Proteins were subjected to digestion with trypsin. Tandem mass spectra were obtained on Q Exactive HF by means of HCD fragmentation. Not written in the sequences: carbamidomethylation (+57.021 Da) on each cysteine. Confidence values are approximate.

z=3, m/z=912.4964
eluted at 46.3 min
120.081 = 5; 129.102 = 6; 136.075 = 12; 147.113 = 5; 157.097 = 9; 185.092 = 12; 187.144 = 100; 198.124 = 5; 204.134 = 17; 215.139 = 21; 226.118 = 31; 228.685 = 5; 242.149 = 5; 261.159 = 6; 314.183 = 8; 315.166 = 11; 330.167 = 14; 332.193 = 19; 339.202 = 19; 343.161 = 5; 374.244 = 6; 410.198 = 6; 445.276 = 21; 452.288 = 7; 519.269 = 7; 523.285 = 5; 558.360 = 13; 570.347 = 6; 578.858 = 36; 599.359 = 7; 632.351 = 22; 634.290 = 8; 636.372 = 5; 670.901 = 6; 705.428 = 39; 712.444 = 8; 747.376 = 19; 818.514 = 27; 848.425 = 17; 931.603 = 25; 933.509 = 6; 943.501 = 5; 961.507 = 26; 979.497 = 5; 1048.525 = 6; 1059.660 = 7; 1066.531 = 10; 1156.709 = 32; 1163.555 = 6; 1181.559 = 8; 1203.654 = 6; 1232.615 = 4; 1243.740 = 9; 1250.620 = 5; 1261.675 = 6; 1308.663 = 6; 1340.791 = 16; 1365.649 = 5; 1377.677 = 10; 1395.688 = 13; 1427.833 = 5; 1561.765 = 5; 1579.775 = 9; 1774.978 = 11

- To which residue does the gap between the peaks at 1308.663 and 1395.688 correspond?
  The peaks are 87.025 apart, matching serine (S) with residue mass 87.032.

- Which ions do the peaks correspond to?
  147.113 y1 | 204.134 y2 | 332.193 y3 | 445.276 y4 | 558.360 y5 | 705.428 y6 | 818.514 y7 | 931.603 y8 | 1059.660 y9 | 1156.709 y10 | 578.858 y10^2 | 1243.740 y11 | 1340.791 y12 | 670.901 y12^2 | 1427.833 y13 | 1774.978 y16 | 1203.654 y22^2 | 215.139 b2 | 330.167 b3 | 848.425 b8 | 961.507 b9 | 1308.663 b12 | 1395.688 b13 | 1579.775 b15 | 129.102 y1-H2O | 314.183 y3-H2O | 315.166 y3-NH3 | 570.347 y10-NH3^2 | 943.501 b9-H2O | 1377.677 b13-H2O | 1561.765 b15-H2O | 187.144 a2 | 933.509 a9 | 157.097 internal PS-CO | 185.092 internal PS | 198.124 internal PQ-CO | 226.118 internal PQ | 242.149 internal QL | 261.159 internal IF | 339.202 internal PQL | 374.244 internal LIF | 452.288 internal PQLI | 519.269 internal PNGLH | 523.285 internal PSPQL | 599.359 internal PQLIF | 632.351 internal PNGLHL | 636.372 internal PSPQLI | 712.444 internal PQLIFI | 120.081 immonium F | 136.075 immonium Y

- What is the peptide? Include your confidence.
  TIDPNGLHLPSYSPSPQLIFIIQGK
Est. probability: 99%

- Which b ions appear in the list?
  b2, b3, b8, b9, b12, b13 and b15.

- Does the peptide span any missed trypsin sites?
  No missed sites.